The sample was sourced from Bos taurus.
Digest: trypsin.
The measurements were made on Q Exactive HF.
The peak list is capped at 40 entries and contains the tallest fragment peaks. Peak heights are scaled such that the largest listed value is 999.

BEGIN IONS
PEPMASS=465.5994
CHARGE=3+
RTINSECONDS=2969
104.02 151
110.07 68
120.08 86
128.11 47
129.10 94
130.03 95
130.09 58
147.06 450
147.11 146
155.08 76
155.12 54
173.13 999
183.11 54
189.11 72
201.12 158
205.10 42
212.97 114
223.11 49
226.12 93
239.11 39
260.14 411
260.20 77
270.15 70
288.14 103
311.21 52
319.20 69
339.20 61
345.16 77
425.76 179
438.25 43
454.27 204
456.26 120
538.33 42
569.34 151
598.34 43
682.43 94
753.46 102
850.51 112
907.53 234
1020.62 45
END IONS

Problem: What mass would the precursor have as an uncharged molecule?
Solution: That works out to 1393.776 Da: (m/z − 1.00728) × 3.

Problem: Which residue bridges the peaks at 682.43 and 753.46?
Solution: With a residue mass of 71.04, alanine (A) matches the gap of 71.03.

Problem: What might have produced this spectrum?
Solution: SLC(+71.04)LGPALIHTAK (prob. 0.99)

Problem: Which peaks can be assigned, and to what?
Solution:
110.07	immonium H
129.10	y_1-H2O
130.09	y_1-NH3
147.11	y_1
155.08	int. GP
173.13	a_2
183.11	b_2-H2O
201.12	b_2
226.12	int. GPA
239.11	int. HT
260.14	int. LC(+71.04)-CO
288.14	int. LC(+71.04)
319.20	y_3
339.20	int. LGPA
425.76	y_8²⁺
438.25	y_4-H2O
454.27	y_9²⁺
456.26	y_4
569.34	y_5
682.43	y_6
753.46	y_7
850.51	y_8
907.53	y_9
1020.62	y_10

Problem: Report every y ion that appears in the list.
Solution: y1, y3, y4, y5, y6, y7, y8, y9 and y10.

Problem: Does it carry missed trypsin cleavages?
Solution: There are none.

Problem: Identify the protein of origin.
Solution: Succinate dehydrogenase cytochrome b560 subunit, mitochondrial (SDHC, P35720), residues 105 to 117; it is shared, with other genes numbering 1.

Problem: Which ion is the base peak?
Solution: The annotation at m/z 173.13 is a_2, which stands for the first 2 residues (SL), charge 1+, minus CO.